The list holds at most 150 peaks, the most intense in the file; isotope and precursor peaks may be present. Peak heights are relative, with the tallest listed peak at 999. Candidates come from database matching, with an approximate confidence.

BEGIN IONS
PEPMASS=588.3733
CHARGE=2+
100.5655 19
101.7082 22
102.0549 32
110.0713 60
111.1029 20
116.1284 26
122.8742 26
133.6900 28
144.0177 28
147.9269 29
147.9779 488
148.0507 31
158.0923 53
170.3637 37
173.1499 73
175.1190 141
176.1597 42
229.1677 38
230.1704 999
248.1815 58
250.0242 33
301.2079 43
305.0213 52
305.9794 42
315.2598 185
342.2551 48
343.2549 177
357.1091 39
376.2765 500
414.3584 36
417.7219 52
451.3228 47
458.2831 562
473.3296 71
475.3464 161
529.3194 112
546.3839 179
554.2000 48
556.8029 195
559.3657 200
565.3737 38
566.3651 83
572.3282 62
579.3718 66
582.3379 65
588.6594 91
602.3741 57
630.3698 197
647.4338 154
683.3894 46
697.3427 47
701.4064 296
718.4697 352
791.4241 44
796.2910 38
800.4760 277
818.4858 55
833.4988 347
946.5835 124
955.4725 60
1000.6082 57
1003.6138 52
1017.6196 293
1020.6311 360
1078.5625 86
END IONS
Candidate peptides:
* [TMT6plex]-IDATAVK[TMT6plex] (confident)
Formula: C47[13C]8H96N10[15N]2O15
Precursor mass error: -0.6 ppm
Explained intensity: 56%
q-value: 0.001
From protein: CUB domain containing protein 1 (CDCP1, A0A8C0RHA9)
Position in protein: 167-173
Neutral mass: 1174.732 Da
Order taken from the database: none
What each peak is:
intact tag 230.17
a(1) 315.26
b(1) 343.25
y(1) 376.28
b(2) 458.28
y(2) 475.35
b(3) 529.32
y(3) 546.38
p-H2O^2 579.37
a(4) 602.37
b(4) 630.37
y(4) 647.43
b(5)-H2O 683.39
b(5) 701.41
y(5) 718.47
b(6) 800.48
y(6) 833.50

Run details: Organism(s): Canis lupus familiaris. The enzyme used for digestion was trypsin. Instrument | Orbitrap Fusion Lumos.